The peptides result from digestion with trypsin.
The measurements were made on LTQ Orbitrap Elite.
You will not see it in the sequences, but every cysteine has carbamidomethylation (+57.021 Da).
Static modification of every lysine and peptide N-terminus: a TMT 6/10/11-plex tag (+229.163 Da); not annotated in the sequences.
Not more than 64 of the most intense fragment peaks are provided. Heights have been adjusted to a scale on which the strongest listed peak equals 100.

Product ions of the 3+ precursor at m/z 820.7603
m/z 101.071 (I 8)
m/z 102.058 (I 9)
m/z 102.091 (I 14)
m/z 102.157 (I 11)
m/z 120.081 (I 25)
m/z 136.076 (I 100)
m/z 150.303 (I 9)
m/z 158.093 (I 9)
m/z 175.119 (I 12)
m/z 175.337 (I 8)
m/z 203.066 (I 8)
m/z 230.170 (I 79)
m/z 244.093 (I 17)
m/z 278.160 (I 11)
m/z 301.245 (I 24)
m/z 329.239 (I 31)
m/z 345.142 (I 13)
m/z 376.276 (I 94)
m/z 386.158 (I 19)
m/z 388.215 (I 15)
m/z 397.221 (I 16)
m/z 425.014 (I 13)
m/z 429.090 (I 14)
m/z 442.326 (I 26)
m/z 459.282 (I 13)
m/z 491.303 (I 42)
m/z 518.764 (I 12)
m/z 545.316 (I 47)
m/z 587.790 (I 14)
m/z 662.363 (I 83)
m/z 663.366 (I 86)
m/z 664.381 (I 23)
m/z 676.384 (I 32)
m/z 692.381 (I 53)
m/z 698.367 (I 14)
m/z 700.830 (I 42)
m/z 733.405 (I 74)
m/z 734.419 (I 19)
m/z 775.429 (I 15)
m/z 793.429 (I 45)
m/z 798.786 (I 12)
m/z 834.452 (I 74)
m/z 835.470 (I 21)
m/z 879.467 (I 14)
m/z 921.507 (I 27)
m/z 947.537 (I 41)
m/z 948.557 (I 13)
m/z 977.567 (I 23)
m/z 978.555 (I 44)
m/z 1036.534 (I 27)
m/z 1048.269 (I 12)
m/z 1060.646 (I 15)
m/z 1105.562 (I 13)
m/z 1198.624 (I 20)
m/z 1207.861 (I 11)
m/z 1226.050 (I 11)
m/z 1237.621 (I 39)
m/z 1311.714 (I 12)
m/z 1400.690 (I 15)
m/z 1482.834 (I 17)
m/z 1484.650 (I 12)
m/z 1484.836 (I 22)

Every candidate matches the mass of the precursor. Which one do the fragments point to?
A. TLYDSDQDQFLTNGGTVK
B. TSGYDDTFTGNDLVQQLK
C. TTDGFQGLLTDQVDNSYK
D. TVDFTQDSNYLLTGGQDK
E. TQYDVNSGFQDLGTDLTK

Answer: D (TVDFTQDSNYLLTGGQDK).

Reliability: 0.99
Ion assignments: 136.076 (imm(Y)), 376.276 (y1), 230.170 (tag ion), 733.405 (y5), 834.452 (y6), 692.381 (b4), 545.316 (b3), 793.429 (b5), 491.303 (y2), 947.537 (y7), 676.384 (y4), 120.081 (imm(F)), 345.142 (int TQD), 101.071 (imm(Q))